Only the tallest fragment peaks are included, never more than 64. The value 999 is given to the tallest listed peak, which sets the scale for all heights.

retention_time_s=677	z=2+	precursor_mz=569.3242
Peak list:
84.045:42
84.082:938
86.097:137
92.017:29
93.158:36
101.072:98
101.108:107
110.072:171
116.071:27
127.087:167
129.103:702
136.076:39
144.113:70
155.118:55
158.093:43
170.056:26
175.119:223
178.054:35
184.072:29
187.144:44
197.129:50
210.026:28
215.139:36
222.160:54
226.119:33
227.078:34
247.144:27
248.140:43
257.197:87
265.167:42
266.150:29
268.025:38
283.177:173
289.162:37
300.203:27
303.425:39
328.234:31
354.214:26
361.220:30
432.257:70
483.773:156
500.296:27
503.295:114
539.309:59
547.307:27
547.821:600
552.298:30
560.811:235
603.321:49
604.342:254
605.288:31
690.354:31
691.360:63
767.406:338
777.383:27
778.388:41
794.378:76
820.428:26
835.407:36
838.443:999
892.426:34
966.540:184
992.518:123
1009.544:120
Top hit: KK(carb)AYTAASVR, more likely than not, 75%; K(carb)KAYTAASVR, less likely, 10%
The peaks do not settle the modification site.
Protein: Heme-binding protein (NITINOP_2709, A0A0S4KT87)
Residues: 103-112
Species: Candidatus Nitrospira
Neutral mass: 1136.634 Da
Assignments (best match):
immonium K-NH3	84.082
a1	101.108
immonium Y	136.076
y1-NH3	158.093
y1	175.119
b2-NH3	283.177
b2	300.203
b3-NH3	354.214
y3	361.220
y4	432.257
y5	503.295
precursor-NH3 2+	560.811
y6	604.342
y7	767.406
y8-H2O	820.428
y8	838.443
y9-NH3	992.518
y9	1009.544

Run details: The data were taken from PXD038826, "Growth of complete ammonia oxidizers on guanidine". Origin (species): Candidatus Nitrospira inopinata. Peptides were generated by digestion with trypsin. The peptide ions were fragmented by HCD; the mass spectrometer was Q Exactive HF.